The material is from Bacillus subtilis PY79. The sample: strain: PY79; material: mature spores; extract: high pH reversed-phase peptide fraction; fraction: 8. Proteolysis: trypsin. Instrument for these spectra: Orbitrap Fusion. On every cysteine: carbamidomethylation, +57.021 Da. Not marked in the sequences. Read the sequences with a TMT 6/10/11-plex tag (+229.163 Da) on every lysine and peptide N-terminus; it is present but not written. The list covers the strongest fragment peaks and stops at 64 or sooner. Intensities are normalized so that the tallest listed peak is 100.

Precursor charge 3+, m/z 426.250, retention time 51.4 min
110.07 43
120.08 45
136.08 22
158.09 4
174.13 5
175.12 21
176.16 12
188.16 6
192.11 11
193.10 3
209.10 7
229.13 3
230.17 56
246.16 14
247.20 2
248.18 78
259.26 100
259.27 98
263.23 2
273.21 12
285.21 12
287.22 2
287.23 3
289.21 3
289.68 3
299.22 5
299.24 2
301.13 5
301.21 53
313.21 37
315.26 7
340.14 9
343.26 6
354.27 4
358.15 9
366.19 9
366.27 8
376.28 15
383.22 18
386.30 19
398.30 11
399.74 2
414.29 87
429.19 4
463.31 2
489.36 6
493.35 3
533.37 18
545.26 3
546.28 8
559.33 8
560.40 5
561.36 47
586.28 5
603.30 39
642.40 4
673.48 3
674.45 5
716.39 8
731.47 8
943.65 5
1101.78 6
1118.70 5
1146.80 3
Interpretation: ALFLGYHAR (0.99)
PTMs: only the fixed ones
Elemental formula: C58[13C]4H94N15[15N]O13
Cleavages seen: 8 of 8
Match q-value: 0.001
Precursor neutral mass: 1275.728 Da
Cleavage: one end was not made by the enzyme
Stretches of unproven order: none
Assignments:
* 175.12 = y(1)+ +R
* 246.16 = y(2)+ +A
* 383.22 = y(3)+ +H
* 192.11 = y(3)++
* 546.28 = y(4)+ +Y
* 603.30 = y(5)+ +G
* 716.39 = y(6)+ +L
* 301.21 = b(1)+ +A
* 414.29 = b(2)+ +L
* 561.36 = b(3)+ +F
* 674.45 = b(4)+ +L
* 731.47 = b(5)+ +G
* 158.09 = y(1)-NH3+
* 229.13 = y(2)-NH3+
* 366.19 = y(3)-NH3+
* 586.28 = y(5)-NH3+
* 273.21 = a(1)+
* 386.30 = a(2)+
* 533.37 = a(3)+
* 209.10 = HA internal
* 301.13 = YH internal
* 358.15 = GYH internal
* 429.19 = GYHA internal
* 110.07 = imm. H
* 120.08 = imm. F
* 136.08 = imm. Y
* 230.17 = tag ion